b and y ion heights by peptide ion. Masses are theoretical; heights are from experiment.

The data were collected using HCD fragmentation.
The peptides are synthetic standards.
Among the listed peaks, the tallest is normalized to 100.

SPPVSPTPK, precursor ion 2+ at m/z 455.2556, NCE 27
147.1128(1) = y1
185.0921(33) = b2
244.1656(4) = y2
282.1448(3) = b3
345.2133(1) = y3
363.2133(21) = y7++
381.2133(2) = b4
411.7396(34) = y8++
442.2660(4) = y4
468.2453(1) = b5
529.2980(8) = y5
628.3665(6) = y6
666.3457(1) = b7
725.4192(100) = y7
822.4720(1) = y8

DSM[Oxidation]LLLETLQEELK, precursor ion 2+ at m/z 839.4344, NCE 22
147.1128(12) = y1
260.1969(11) = y2
350.1017(33) = b3
389.2395(10) = y3
463.1857(51) = b4
518.2820(20) = y4
576.2698(75) = b5
646.3406(28) = y5
689.3538(42) = b6
738.4049(10) = y12++
759.4247(17) = y6
818.3964(24) = b7
860.4724(44) = y7
919.4441(11) = b8
989.5150(76) = y8
1032.5282(7) = b9
1102.5990(100) = y9
1215.6831(34) = y10
1289.6294(5) = b11
1328.7672(13) = y11
1418.6720(6) = b12
1531.7560(4) = b13

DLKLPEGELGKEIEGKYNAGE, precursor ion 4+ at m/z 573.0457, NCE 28
148.0604(100) = y1
205.0819(47) = y2
229.1183(25) = b2
276.1190(5) = y3
284.1787(4) = b5++
348.7000(12) = b6++
357.2133(15) = b3
377.2107(4) = b7++
441.7320(11) = b8++
469.9087(10) = y13+++
470.2973(65) = b4
498.2740(7) = b9++
567.3501(11) = b5
607.2951(20) = y17+++
644.9898(7) = y18+++
647.8173(64) = y12++
655.3535(33) = b12++
672.0212(15) = b18+++
687.6882(59) = y19+++
695.7003(11) = b19+++
696.3926(35) = b6
704.3594(71) = y13++
711.8956(25) = b13++
714.7074(17) = b20+++
738.3417(31) = y7
753.4141(21) = b7
768.8807(17) = y14++
776.4169(23) = b14++
797.3914(54) = y15++
804.9276(6) = b15++
867.3843(16) = y8
882.4567(41) = b8
910.4391(14) = y17++

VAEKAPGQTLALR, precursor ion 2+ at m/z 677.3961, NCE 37
171.1128(14) = b2
175.1190(8) = y1
300.1554(5) = b3
359.2401(1) = y3
428.2504(7) = b4
428.2560(7) = y8++
499.2875(14) = b5
573.3719(3) = y5
758.4519(7) = y7
855.5047(100) = y8
926.5418(37) = y9
1054.6367(7) = y10
1183.6793(3) = y11